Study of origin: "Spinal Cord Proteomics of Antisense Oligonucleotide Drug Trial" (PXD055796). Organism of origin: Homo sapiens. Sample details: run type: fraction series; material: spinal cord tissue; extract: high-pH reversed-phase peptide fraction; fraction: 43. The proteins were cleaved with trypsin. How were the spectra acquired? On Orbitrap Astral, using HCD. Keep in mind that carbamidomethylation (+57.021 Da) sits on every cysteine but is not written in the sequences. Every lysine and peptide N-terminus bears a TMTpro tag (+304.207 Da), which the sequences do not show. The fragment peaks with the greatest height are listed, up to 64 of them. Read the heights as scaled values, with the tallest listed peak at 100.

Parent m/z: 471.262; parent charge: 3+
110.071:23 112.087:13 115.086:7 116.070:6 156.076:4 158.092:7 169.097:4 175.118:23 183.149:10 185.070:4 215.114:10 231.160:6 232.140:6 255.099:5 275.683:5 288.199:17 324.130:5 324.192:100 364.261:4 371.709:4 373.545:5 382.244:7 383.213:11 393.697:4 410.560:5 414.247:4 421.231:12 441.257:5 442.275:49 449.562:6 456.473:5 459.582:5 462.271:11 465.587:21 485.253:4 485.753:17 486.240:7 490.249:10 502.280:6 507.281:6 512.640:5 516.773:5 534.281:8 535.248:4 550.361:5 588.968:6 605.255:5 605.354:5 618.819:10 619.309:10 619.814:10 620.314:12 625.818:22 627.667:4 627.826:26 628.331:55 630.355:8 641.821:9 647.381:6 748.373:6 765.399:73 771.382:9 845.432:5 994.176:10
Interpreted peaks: 324.192 (b3++) | 765.399 (y7) | 442.275 (y4) | 110.071 (imm(H)) | 175.118 (y1) | 465.587 (precursor-NH3+++) | 485.753 (b6++) | 112.087 (imm(R-NH3)) | 421.231 (b5++) | 215.114 (y2-NH3) | 630.355 (b3-NH3) | 534.281 (b7++) | 158.092 (y1-NH3) | 231.160 (b1++) | 232.140 (y2) | 647.381 (b3) | 748.373 (y7-NH3) | 324.130 (internal ADH)
Likeliest peptide: RADHGEPIGR
Certainty: high, 99%
Modifications: only the fixed ones; Molecular formula: C53[13C]7H99N19[15N]2O18; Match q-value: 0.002; Precursor neutral mass: 1410.764 Da